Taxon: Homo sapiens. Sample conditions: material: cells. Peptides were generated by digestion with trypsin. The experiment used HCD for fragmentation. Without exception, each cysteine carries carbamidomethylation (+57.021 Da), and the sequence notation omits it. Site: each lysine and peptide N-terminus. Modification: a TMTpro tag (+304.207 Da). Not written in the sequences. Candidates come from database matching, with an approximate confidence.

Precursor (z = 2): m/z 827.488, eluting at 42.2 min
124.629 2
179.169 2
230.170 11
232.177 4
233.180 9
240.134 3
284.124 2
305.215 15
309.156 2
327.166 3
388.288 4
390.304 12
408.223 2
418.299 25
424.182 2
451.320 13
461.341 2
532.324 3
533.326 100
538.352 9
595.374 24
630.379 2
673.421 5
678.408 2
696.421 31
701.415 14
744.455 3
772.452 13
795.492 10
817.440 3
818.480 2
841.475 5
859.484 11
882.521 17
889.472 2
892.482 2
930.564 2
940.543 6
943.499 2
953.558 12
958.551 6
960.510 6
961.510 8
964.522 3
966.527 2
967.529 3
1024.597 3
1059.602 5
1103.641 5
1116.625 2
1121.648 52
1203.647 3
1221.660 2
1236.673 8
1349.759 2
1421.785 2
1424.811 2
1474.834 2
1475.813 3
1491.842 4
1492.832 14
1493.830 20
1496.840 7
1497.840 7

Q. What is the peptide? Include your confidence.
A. LDPAASVTGSK
P(correct): 0.99
Runners-up: -

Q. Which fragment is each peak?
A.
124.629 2 ?
179.169 2 ?
230.170 11 ?
232.177 4 ?
233.180 9 ?
240.134 3 PAA internal
284.124 2 DPA internal
305.215 15 intact tag
309.156 2 ?
327.166 3 PAAS internal
388.288 4 ?
390.304 12 a1
408.223 2 ?
418.299 25 b1
424.182 2 ?
451.320 13 y1
461.341 2 ?
532.324 3 ?
533.326 100 b2
538.352 9 y2
595.374 24 y3
630.379 2 b3
673.421 5 a4
678.408 2 y4-H2O
696.421 31 y4
701.415 14 b4
744.455 3 a5
772.452 13 b5
795.492 10 y5
817.440 3 ?
818.480 2 precursor-H2O²⁺
841.475 5 b6-H2O
859.484 11 b6
882.521 17 y6
889.472 2 ?
892.482 2 ?
930.564 2 a7
940.543 6 b7-H2O
943.499 2 ?
953.558 12 y7
958.551 6 b7
960.510 6 ?
961.510 8 ?
964.522 3 ?
966.527 2 ?
967.529 3 ?
1024.597 3 y8
1059.602 5 b8
1103.641 5 y9-H2O
1116.625 2 b9
1121.648 52 y9
1203.647 3 b10
1221.660 2 ?
1236.673 8 y10
1349.759 2 ?
1421.785 2 ?
1424.811 2 ?
1474.834 2 ?
1475.813 3 ?
1491.842 4 ?
1492.832 14 ?
1493.830 20 ?
1496.840 7 ?
1497.840 7 ?

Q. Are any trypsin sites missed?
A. Zero missed sites.

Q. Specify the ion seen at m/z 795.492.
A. Peak at m/z 795.492, assigned y5: the last 5 residues (VTGSK), charge 1+.

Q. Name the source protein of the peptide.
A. Proliferation marker protein Ki-67 (MKI67, P46013), residues 1442 to 1452.